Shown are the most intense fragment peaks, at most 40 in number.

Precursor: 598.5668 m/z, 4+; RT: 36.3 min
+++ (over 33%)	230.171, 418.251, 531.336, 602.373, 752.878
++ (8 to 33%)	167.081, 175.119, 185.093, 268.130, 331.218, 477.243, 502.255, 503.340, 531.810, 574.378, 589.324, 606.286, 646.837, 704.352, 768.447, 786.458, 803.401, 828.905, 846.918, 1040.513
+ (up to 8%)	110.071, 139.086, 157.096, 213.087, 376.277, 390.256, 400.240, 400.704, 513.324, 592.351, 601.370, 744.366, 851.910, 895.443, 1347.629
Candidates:
  (tmt)-TSIAPSTPDDDK(tmt)VETSNR, high
Chemical formula: C94[13C]8H169N25[15N]2O38
Theoretical neutral mass: 2390.2331 Da
Precursor mass error: +2.1 ppm
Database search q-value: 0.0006
Observed mass: 2390.238 Da
Fragment assignments:
m/z 157.10: internal-PS-CO
m/z 167.08: internal-PS-H2O
m/z 175.12: y1
m/z 185.09: internal-PS
m/z 213.09: internal-PD
m/z 230.17: cleaved tag
m/z 331.22: b1
m/z 390.26: a2
m/z 400.24: b2-H2O
m/z 418.25: b2
m/z 477.24: y4
m/z 502.26: y11^3
m/z 503.34: a3
m/z 513.32: b3-H2O
m/z 531.34: b3
m/z 531.81: y7^2
m/z 574.38: a4
m/z 589.32: y8^2
m/z 602.37: b4
m/z 606.29: y5
m/z 646.84: y9^2
m/z 704.35: y10^2
m/z 744.37: y11-NH3^2
m/z 752.88: y11^2
m/z 768.45: b6-H2O
m/z 786.46: b6
m/z 803.40: y12^2
m/z 846.92: y13^2
m/z 895.44: y14^2

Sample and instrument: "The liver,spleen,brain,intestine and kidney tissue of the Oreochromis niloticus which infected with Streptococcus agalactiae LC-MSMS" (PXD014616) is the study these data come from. The sample derives from Oreochromis niloticus niloticus. Sample conditions: fraction: 5. Protein digestion was performed with trypsin. Acquisition details: instrument Q Exactive, fragmentation HCD.